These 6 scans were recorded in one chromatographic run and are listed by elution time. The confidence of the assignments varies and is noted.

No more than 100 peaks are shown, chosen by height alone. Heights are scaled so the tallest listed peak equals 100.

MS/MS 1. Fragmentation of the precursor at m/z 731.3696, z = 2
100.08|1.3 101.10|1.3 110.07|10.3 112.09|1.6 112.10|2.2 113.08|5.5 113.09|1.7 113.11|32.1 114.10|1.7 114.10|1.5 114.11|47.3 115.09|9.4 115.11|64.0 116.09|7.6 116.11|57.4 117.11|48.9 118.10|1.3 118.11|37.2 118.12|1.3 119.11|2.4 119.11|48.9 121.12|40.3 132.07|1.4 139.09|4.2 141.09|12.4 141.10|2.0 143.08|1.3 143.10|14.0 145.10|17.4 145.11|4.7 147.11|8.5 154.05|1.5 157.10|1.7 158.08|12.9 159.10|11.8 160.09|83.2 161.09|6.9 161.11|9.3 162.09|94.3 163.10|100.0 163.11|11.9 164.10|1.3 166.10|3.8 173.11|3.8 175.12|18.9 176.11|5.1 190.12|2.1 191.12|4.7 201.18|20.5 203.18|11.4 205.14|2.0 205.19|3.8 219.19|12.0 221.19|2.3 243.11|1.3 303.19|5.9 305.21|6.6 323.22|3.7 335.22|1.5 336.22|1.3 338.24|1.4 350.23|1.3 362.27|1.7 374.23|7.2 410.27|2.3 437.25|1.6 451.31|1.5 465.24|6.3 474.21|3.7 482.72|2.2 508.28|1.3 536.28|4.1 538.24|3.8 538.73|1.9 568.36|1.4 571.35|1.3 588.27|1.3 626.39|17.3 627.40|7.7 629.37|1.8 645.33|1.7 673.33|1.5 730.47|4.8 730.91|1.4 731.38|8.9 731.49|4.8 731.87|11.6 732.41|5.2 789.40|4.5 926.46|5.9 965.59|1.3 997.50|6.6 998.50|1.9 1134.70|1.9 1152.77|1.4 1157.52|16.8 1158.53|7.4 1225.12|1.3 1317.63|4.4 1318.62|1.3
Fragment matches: 175.12 [y(1) +R]; 629.37 [y(5)]; 789.40 [y(6) +C[Carbamidomethyl]]; 926.46 [y(7) +H]; 997.50 [y(8) +A]; 465.24 [b(1) +[iTRAQ8plex]-C[Carbamidomethyl]]; 536.28 [b(2) +A]; 673.33 [b(3) +H]; 474.21 [b(5)++ +C[Carbamidomethyl]N]; 538.24 [b(6)++ +Q]; 1157.52 [b(7)-NH3]; 437.25 [a(1)]; 508.28 [a(2)]; 110.07 [H immonium]; 112.09 [R-NH3 immonium]; 305.21 [cleaved tag]; 113.11 [tag reporter]; 114.10 [tag reporter]; 114.11 [tag reporter]; 115.11 [tag reporter]; 116.11 [tag reporter]; 117.11 [tag reporter]; 118.10 [tag reporter]; 118.11 [tag reporter]; 118.12 [tag reporter]; 119.11 [tag reporter]; 119.11 [tag reporter]; 121.12 [tag reporter]; 538.73 [b(6)++ 13C]; 998.50 [y(8) 13C]; 1158.53 [b(7)-NH3 13C]
Possible sequences:
  [iTRAQ8plex]-C[Carbamidomethyl]AHC[Carbamidomethyl]NQVIR: 90%
Calculated mass: 1460.7283 Da
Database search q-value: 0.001
Precursor neutral mass: 1460.725 Da

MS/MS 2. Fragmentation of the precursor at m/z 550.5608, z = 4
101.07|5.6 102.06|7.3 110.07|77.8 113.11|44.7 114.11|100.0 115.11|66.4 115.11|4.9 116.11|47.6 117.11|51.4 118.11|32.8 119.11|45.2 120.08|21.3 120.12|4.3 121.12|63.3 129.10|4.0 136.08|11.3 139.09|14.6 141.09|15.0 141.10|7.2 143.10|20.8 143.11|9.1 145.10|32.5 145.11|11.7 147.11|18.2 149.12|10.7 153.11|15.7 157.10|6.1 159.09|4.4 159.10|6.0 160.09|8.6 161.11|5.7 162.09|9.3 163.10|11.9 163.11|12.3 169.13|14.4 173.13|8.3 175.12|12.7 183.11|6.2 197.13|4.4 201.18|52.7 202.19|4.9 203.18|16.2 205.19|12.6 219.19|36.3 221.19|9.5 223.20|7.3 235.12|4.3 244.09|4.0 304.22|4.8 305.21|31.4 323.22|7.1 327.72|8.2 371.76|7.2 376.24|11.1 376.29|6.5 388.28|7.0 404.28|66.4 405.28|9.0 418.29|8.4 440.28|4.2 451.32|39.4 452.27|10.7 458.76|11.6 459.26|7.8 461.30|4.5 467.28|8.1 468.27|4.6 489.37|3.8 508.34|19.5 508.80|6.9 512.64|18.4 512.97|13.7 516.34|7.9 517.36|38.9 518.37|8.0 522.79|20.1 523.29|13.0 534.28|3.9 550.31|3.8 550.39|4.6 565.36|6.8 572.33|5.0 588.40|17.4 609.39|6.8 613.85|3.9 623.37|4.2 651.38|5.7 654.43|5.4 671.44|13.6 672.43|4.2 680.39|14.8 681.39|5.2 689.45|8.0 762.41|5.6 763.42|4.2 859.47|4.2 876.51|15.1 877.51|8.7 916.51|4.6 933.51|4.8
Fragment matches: 451.32 [y(1) +K[iTRAQ8plex]]; 508.34 [y(2) +G]; 609.39 [y(3) +T]; 404.28 [b(1) +[iTRAQ8plex]-V]; 517.36 [b(2) +L]; 654.43 [b(3) +H]; 327.72 [b(3)++]; 916.51 [b(5) +FD]; 458.76 [b(5)++]; 522.79 [b(6)++ +Q]; 572.33 [b(7)++ +V]; 613.85 [b(8)-H2O++]; 376.29 [a(1)]; 489.37 [a(2)]; 101.07 [Q immonium]; 102.06 [E immonium]; 110.07 [H immonium]; 113.11 [tag reporter]; 114.11 [tag reporter]; 115.11 [tag reporter]; 115.11 [tag reporter]; 116.11 [tag reporter]; 117.11 [tag reporter]; 118.11 [tag reporter]; 119.11 [tag reporter]; 120.12 [tag reporter]; 121.12 [tag reporter]; 405.28 [b(1) 13C]; 459.26 [b(5)++ 13C]; 518.37 [b(2) 13C]; 523.29 [b(6)++ 13C]
Possible sequences:
  [iTRAQ8plex]-VLHFDQVTENTTGK[iTRAQ8plex] picked at isotope +2: 95%
Calculated mass: 2196.2000 Da
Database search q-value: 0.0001
Precursor neutral mass: 2198.214 Da (M+2 peak)

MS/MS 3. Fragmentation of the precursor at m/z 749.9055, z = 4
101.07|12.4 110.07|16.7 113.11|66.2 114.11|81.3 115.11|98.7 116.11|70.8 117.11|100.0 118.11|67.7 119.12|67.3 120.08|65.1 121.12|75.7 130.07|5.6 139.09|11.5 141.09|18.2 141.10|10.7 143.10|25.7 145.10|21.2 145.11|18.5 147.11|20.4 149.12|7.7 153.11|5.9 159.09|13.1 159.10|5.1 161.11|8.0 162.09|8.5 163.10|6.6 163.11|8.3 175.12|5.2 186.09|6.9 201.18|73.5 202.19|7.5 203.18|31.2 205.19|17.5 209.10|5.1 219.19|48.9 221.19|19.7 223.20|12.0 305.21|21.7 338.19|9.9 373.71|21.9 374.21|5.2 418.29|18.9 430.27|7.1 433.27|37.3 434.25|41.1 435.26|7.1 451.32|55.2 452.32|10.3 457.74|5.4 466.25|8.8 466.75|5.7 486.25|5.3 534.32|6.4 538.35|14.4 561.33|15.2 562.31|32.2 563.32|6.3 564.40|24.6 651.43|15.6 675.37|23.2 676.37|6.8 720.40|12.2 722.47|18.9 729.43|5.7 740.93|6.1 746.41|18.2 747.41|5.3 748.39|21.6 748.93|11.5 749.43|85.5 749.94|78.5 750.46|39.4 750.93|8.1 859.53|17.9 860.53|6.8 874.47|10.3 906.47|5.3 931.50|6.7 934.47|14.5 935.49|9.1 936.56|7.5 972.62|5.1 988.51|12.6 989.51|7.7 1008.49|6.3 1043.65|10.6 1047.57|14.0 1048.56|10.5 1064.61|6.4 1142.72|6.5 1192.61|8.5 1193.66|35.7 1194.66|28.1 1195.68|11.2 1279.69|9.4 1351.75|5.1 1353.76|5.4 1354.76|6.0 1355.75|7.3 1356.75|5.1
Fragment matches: 451.32 [y(1) +K[iTRAQ8plex]]; 538.35 [y(2) +S]; 651.43 [y(3) +L]; 722.47 [y(4) +A]; 859.53 [y(5) +H]; 430.27 [y(5)++]; 972.62 [y(6) +L]; 1043.65 [y(7) +A]; 1142.72 [y(8) +V]; 729.43 [y(11)++ +DTV]; 433.27 [b(1) +[iTRAQ8plex]-Q]; 561.33 [b(2) +Q]; 675.37 [b(3) +N]; 746.41 [b(4) +A]; 874.47 [b(5) +Q]; 931.50 [b(6) +G]; 988.51 [b(7) +G]; 101.07 [Q immonium]; 110.07 [H immonium]; 305.21 [cleaved tag]; 113.11 [tag reporter]; 114.11 [tag reporter]; 115.11 [tag reporter]; 116.11 [tag reporter]; 117.11 [tag reporter]; 118.11 [tag reporter]; 119.12 [tag reporter]; 121.12 [tag reporter]; 452.32 [y(1) 13C]; 676.37 [b(3) 13C]; 747.41 [b(4) 13C]; 860.53 [y(5) 13C]; 989.51 [b(7) 13C]
Possible sequences:
  [iTRAQ8plex]-QQNAQGGFSSTQDTVVALHALSK[iTRAQ8plex] picked at isotope +1: 99%
Calculated mass: 2994.5984 Da
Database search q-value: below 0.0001
Precursor neutral mass: 2995.593 Da (M+1 peak)

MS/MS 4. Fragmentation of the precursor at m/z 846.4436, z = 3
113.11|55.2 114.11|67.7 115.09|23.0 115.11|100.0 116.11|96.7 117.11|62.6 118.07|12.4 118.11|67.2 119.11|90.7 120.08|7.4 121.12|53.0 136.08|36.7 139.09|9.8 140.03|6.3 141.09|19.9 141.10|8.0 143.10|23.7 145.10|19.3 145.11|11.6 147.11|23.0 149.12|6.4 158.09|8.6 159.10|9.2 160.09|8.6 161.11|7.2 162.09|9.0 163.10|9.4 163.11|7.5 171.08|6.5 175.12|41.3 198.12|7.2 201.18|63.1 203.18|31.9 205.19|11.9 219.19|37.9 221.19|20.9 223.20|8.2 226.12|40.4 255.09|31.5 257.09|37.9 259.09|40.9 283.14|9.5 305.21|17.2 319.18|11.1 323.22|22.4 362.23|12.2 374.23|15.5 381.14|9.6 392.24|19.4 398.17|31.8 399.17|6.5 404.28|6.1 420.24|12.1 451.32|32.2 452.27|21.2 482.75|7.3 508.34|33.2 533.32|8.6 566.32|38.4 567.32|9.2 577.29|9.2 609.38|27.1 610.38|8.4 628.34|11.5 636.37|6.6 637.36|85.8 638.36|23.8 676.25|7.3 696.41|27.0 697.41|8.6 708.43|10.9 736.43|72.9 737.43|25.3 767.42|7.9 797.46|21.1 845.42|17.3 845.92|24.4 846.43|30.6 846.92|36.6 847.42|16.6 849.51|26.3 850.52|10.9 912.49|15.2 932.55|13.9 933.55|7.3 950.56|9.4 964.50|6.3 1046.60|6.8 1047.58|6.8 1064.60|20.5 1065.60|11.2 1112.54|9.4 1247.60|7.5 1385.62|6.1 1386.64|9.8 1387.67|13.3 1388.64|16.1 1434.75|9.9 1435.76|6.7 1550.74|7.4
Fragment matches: 451.32 [y(1) +K[iTRAQ8plex]]; 508.34 [y(2) +G]; 609.38 [y(3) +T]; 797.46 [y(5) +TS]; 912.49 [y(6) +D]; 1247.60 [y(9) +GDY]; 452.27 [b(1) +[iTRAQ8plex]-F]; 566.32 [b(2) +N]; 637.36 [b(3) +A]; 736.43 [b(4) +V]; 849.51 [b(5) +L]; 950.56 [b(6) +T]; 1064.60 [b(7) +N]; 932.55 [b(6)-H2O]; 1046.60 [b(7)-H2O]; 1047.58 [b(7)-NH3]; 708.43 [a(4)]; 283.14 [internal-PQG]; 398.17 [internal-PQGD]; 676.25 [internal-PQGDYD]; 136.08 [Y immonium]; 305.21 [cleaved tag]; 113.11 [tag reporter]; 114.11 [tag reporter]; 115.11 [tag reporter]; 116.11 [tag reporter]; 117.11 [tag reporter]; 118.11 [tag reporter]; 119.11 [tag reporter]; 121.12 [tag reporter]; 399.17 [internal-PQGD 13C]; 567.32 [b(2) 13C]; 610.38 [y(3) 13C]; 638.36 [b(3) 13C]; 737.43 [b(4) 13C]; 850.52 [b(5) 13C]; 933.55 [b(6)-H2O 13C]; 1065.60 [b(7) 13C]
Possible sequences:
  [iTRAQ8plex]-FNAVLTNPQGDYDTSTGK[iTRAQ8plex] picked at isotope +1: 98%
Calculated mass: 2535.3067 Da
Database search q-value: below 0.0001
Precursor neutral mass: 2536.309 Da (M+1 peak)

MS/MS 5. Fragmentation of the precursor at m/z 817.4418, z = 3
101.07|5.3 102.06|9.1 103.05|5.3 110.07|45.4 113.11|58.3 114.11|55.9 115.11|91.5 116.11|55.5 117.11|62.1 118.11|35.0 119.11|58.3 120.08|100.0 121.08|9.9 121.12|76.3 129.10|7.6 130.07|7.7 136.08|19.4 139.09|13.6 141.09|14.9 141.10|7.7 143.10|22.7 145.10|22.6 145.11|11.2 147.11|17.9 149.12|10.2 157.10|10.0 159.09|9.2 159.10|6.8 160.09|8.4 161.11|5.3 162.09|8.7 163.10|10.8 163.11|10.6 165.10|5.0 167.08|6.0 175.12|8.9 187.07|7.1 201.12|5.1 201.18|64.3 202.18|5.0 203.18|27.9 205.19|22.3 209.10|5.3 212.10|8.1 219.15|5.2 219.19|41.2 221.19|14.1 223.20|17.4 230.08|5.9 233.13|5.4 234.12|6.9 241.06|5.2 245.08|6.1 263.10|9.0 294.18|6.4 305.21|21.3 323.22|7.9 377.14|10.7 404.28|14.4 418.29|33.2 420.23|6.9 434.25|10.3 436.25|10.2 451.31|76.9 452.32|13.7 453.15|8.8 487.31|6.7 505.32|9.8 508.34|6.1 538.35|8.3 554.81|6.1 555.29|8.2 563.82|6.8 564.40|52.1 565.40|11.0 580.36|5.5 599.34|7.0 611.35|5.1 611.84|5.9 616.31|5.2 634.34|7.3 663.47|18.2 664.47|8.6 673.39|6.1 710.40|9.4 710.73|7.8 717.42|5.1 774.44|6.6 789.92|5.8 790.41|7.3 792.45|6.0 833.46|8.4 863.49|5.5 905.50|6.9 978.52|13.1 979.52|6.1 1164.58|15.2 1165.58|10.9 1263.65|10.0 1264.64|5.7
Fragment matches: 451.31 [y(1) +K[iTRAQ8plex]]; 564.40 [y(2) +L]; 663.47 [y(3) +V]; 418.29 [b(1) +[iTRAQ8plex]-L]; 505.32 [b(2) +S]; 792.45 [b(4) +WT]; 863.49 [b(5) +A]; 978.52 [b(6) +D]; 1164.58 [b(8) +EG]; 1263.65 [b(9) +V]; 487.31 [b(2)-H2O]; 673.39 [b(3)-H2O]; 774.44 [b(4)-H2O]; 377.14 [internal-FDN]; 102.06 [E immonium]; 159.09 [W immonium]; 305.21 [cleaved tag]; 113.11 [tag reporter]; 114.11 [tag reporter]; 115.11 [tag reporter]; 116.11 [tag reporter]; 117.11 [tag reporter]; 118.11 [tag reporter]; 119.11 [tag reporter]; 121.12 [tag reporter]; 452.32 [y(1) 13C]; 565.40 [y(2) 13C]; 664.47 [y(3) 13C]; 979.52 [b(6) 13C]; 1165.58 [b(8) 13C]
Possible sequences:
  [iTRAQ8plex]-LSWTADEGVFDNFVLK[iTRAQ8plex] picked at isotope +1: 85%
  [iTRAQ8plex]-LSWTADEGVFDN[Deamidated]FVLK[iTRAQ8plex]: 15%
Calculated mass: 2448.3150 Da
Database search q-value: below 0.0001
Precursor neutral mass: 2449.304 Da (M+1 peak)

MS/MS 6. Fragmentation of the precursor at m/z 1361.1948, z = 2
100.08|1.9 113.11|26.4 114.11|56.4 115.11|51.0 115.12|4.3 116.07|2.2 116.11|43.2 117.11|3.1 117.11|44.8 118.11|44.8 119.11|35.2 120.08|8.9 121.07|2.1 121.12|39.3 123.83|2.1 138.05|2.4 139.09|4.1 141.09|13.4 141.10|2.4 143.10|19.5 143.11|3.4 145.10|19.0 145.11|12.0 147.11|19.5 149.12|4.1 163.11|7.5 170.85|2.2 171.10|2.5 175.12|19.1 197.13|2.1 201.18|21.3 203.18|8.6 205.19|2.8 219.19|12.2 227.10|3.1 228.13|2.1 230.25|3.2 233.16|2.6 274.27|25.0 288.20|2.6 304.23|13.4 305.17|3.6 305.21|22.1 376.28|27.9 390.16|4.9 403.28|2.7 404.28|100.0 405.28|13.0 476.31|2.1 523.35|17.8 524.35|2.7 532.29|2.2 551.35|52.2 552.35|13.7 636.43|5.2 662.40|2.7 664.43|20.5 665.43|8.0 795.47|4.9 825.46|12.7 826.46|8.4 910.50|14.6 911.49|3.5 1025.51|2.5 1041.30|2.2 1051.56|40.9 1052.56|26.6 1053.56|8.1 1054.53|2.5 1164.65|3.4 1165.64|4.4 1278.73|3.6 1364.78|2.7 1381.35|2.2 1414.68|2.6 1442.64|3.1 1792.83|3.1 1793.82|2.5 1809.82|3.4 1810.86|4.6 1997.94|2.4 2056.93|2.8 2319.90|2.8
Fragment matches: 175.12 [y(1) +R]; 288.20 [y(2) +I]; 662.40 [y(5) +LNF]; 825.46 [y(6) +Y]; 1051.56 [y(8) +PE]; 1164.65 [y(9) +I]; 1810.86 [y(14)]; 2056.93 [y(16) +MD]; 404.28 [b(1) +[iTRAQ8plex]-V]; 551.35 [b(2) +F]; 664.43 [b(3) +I]; 795.47 [b(4) +M]; 910.50 [b(5) +D]; 1025.51 [b(6) +N[Deamidated]]; 532.29 [y(4)-NH3]; 1792.83 [y(14)-H2O]; 376.28 [a(1)]; 523.35 [a(2)]; 636.43 [a(3)]; 227.10 [internal-PE]; 228.13 [internal-LN]; 390.16 [internal-PEY]; 113.11 [tag reporter]; 114.11 [tag reporter]; 115.11 [tag reporter]; 115.12 [tag reporter]; 116.11 [tag reporter]; 117.11 [tag reporter]; 117.11 [tag reporter]; 118.11 [tag reporter]; 119.11 [tag reporter]; 121.12 [tag reporter]; 405.28 [b(1) 13C]; 524.35 [a(2) 13C]; 552.35 [b(2) 13C]; 665.43 [b(3) 13C]; 826.46 [y(6) 13C]; 1052.56 [y(8) 13C]; 1053.56 [y(8) 13C2]; 1793.82 [y(14)-H2O 13C]
Possible sequences:
  [iTRAQ8plex]-VFIMDN[Deamidated]C[Carbamidomethyl]EELIPEYLNFIR picked at isotope +1: 45%
  [iTRAQ8plex]-VFIMDNC[Carbamidomethyl]EELIPEYLNFIR picked at isotope +2: 45%
Precursor neutral mass: 2720.375 Da (M+1 peak)

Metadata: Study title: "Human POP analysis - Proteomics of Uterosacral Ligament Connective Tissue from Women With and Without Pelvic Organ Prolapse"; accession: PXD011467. The sample comes from Homo sapiens. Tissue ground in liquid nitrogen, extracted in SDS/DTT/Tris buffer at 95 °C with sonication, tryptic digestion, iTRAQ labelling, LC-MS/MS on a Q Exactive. The sample: material: uterosacral ligament connective tissue. Protein digestion was performed with trypsin. The instrument in this experiment was Q Exactive.